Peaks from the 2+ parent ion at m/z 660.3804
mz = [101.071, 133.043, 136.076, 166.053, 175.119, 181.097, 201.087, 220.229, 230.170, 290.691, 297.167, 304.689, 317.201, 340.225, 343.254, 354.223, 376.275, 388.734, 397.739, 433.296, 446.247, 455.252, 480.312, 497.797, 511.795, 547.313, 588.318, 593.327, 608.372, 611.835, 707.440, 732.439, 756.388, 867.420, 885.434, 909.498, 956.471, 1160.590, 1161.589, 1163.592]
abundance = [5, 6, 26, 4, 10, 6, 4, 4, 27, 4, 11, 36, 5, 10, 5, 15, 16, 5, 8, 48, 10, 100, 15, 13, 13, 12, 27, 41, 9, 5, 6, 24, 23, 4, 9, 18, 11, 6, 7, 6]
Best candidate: (tmt)-GVSDPVYVVR
Match confidence: 60%
Not ruled out: n/a
Fragment ions:
mz,ion
230.170,tag ion
588.318,b4
136.076,imm Y
732.439,y6
175.119,y1

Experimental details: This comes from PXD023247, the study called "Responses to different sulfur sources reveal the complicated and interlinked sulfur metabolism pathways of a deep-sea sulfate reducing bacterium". In terms of species, the sample is from Oceanidesulfovibrio marinus. The peptides come from proteins digested with trypsin. Peptides were fragmented with HCD and the spectra were recorded on Q Exactive Plus.